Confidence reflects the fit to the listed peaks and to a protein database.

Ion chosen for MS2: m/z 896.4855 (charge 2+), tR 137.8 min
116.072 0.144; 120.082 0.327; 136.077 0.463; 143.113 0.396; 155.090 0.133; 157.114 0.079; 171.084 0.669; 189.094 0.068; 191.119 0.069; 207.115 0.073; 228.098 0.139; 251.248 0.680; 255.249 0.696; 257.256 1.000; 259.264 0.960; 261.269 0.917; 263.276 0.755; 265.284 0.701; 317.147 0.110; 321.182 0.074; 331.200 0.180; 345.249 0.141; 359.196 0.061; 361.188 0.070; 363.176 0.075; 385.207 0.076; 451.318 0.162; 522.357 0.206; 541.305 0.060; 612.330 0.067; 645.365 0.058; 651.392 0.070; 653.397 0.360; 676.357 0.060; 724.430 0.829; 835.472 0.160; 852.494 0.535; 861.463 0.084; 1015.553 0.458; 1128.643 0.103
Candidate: STGLAFSLYQAMAK(+304.21) (very strong, 99%)
Error: +0.2 ppm
Intensity explained: 32%
Neutral mass: 1790.956 Da
Order not shown by the fragments: S1-L4, A5-S7
Annotation: y4+ = 724.430, y5+ = 852.494, imm. Y = 136.077, y6+ = 1015.553, y3+ = 653.397, imm. F = 120.082, y2+ = 522.357, a4+ = 331.200, y1+ = 451.318, y5-NH3+ = 835.472, b3-H2O+ = 228.098, y7+ = 1128.643, b4+ = 359.196

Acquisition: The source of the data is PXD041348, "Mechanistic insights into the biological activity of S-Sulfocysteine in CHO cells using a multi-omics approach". The sample comes from Cricetulus griseus. Sample details: run type: fraction series; strain: CHO-K1 GS; material: cells; extract: tryptic peptides, high pH reversed-phase fraction; fraction: fraction 4. The enzyme used for digestion was trypsin. Instrument of acquisition: timsTOF Pro.